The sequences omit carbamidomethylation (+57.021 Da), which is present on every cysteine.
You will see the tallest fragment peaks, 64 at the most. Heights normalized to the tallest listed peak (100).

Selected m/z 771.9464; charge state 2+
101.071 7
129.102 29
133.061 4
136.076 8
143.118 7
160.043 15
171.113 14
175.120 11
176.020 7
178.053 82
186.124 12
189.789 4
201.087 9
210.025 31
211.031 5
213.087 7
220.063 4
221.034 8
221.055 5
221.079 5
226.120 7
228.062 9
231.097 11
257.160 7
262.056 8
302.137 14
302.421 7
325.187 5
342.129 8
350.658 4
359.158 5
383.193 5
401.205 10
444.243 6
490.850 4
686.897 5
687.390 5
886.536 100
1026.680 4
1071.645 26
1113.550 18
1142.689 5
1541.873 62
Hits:
1. AVTEAGKPITLTVSR: 90%
Precursor mass error: +0.4 ppm | Intensity explained: 34% | Observed mass: 1541.878 Da | Residues whose order the peaks leave open: A1-V2, T3-E4, G6-K7, P8-S14
Fragment ions:
ion	m/z
y8	886.536
y10	1071.645
b2	171.113
internal-TEA	302.137
y1	175.120
b4	401.205
a2	143.118
internal-AGK	257.160
b4-H2O	383.193
y13(2+)	686.897
internal-TEAG	359.158
y11	1142.689

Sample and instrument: Digest: trypsin. The measurements were made on Orbitrap Fusion. Note that fragments of known charge are reported as if singly charged.